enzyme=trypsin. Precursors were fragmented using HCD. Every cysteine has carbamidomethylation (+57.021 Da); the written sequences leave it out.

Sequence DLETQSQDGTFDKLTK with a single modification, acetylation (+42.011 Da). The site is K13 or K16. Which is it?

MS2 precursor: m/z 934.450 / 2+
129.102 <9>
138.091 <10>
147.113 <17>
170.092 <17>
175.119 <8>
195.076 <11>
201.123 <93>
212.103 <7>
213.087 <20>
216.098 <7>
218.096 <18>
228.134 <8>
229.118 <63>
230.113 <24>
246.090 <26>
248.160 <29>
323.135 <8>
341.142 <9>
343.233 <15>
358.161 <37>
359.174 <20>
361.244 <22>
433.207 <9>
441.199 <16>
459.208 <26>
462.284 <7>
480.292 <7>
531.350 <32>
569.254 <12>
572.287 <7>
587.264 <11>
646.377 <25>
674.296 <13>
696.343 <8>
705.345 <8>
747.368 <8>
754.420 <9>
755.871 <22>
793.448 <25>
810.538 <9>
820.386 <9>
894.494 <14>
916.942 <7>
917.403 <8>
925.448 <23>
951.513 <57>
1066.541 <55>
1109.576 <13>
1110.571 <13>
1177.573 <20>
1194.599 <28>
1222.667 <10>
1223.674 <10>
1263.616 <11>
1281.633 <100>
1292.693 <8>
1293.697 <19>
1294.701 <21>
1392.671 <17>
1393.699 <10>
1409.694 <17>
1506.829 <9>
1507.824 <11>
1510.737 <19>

K13 is the site: DLETQSQDGTFDK[+42.0106]LTK. The modification must be on K13, not on K16, to fit y1 at 147.113, y2 at 248.160 and y3 at 361.244.

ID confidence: very likely, 90%
Assignments: 129.102 -> y1-18, 147.113 -> y1, 201.123 -> a2, 212.103 -> internal-TQ-18, 216.098 -> internal-QS, 229.118 -> b2, 230.113 -> internal-TQ, 248.160 -> y2, 343.233 -> y3-18, 358.161 -> b3, 361.244 -> y3, 433.207 -> internal-FDK[+42.0106], 441.199 -> b4-18, 459.208 -> b4, 531.350 -> y4, 569.254 -> b5-18, 587.264 -> b5, 646.377 -> y5, 674.296 -> b6, 696.343 -> y12-18^2+, 705.345 -> y12^2+, 755.871 -> y13^2+, 793.448 -> y6, 820.386 -> y14^2+, 894.494 -> y7, 925.448 -> parent-18^2+, 951.513 -> y8, 1066.541 -> y9, 1177.573 -> y10-17, 1194.599 -> y10, 1263.616 -> y11-18, 1281.633 -> y11, 1392.671 -> y12-17, 1409.694 -> y12, 1510.737 -> y13